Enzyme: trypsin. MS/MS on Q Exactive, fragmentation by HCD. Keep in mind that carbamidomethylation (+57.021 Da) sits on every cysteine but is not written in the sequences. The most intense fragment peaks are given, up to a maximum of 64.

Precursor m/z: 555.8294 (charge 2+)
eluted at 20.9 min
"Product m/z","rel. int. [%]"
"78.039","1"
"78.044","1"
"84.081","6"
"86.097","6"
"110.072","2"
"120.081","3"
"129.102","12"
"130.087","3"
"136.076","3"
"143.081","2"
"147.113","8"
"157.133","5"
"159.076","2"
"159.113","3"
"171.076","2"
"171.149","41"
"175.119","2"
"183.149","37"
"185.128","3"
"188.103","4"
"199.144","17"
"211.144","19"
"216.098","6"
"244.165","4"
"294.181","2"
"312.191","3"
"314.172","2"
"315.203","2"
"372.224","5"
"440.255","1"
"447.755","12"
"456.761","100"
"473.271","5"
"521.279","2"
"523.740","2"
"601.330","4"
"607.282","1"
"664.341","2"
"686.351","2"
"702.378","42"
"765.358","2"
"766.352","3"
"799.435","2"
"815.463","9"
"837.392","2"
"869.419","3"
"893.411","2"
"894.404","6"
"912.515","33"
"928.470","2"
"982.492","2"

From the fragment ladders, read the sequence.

Precursor at m/z 555.8294 and 2+, hence neutral mass 1109.644 Da.

y ladder, starting at 19.018 for water plus a proton, read from the C-terminus:
y1 147.113: +128.095 = K
y3 315.203: +168.090 = a mass that would fit A + P
y4 372.224: +57.021 = G
y5 473.271: +101.047 = T
y6 601.330: +128.059 = Q
y7 702.378: +101.048 = T
y8 815.463: +113.085 = L/I
y9 912.515: +97.052 = P
Last y -> MH+ (whole peptide): 198.14 = perhaps V + V

Result: [198.14 Da]PLTQTG[168.090 Da]K, incomplete where a mass is shown. Read L as L or I.

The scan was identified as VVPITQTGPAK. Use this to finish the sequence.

The gap of 198.14 is VV, calculated 198.137.
The gap of 168.090 is PA, calculated 168.090.
Calculated mass 1109.644 Da; observed 1109.644 Da.

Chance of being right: 99%
Annotated peaks: 456.761 [y9 2+], 702.378 [y7], 171.149 [a2], 183.149 [int. PI-CO], 912.515 [y9], 211.144 [int. PI], 199.144 [b2], 447.755 [y9-H2O 2+], 129.102 [y1-H2O], 815.463 [y8], 147.113 [y1], 86.097 [immonium L/I], 84.081 [immonium K-NH3], 473.271 [y5], 372.224 [y4], 601.330 [y6], 312.191 [int. PIT], 130.087 [y1-NH3], 315.203 [y3], 294.181 [int. PIT-H2O], 159.076 [int. TG]